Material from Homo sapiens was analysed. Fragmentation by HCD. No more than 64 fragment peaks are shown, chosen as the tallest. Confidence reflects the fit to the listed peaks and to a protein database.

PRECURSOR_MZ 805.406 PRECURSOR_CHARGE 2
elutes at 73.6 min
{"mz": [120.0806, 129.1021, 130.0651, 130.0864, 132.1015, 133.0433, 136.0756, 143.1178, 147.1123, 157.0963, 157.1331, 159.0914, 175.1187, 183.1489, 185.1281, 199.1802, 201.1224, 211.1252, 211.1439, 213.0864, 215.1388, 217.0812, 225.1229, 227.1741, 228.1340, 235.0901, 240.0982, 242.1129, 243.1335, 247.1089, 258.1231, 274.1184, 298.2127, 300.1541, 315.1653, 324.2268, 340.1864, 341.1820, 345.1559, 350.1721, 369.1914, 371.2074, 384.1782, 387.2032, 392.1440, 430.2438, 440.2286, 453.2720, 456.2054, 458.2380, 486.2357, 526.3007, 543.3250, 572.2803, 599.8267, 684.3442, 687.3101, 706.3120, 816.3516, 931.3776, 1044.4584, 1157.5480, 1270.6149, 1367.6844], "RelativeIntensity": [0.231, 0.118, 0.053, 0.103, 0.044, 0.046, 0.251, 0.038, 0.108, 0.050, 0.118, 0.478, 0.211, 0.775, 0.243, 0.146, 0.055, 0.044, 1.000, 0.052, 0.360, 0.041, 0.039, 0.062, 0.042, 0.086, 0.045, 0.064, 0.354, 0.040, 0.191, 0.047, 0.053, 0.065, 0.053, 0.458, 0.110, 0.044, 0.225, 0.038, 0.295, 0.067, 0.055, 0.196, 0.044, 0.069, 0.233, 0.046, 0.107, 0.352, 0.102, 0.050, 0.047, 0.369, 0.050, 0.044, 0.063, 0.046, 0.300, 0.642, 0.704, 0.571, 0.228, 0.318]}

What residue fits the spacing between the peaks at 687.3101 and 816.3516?
The interval measures 129.0415 and matches glutamate (E), residue mass 129.0426.

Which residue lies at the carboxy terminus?
That is arginine (R).

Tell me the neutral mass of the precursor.
1608.797 Da; that is (m/z − 1.00728) times 2.

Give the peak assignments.
175.1187: y1 | 572.2803: y4 | 687.3101: y5 | 816.3516: y6 | 931.3776: y7 | 1044.4584: y8 | 1157.5480: y9 | 1367.6844: y11 | 684.3442: y11 2+ | 243.1335: b2 | 340.1864: b3 | 453.2720: b4 | 225.1229: b2-H2O | 215.1388: a2 | 324.2268: int PLL | 136.0756: immonium Y

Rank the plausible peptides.
IEPLLIDEDYYAR (firm)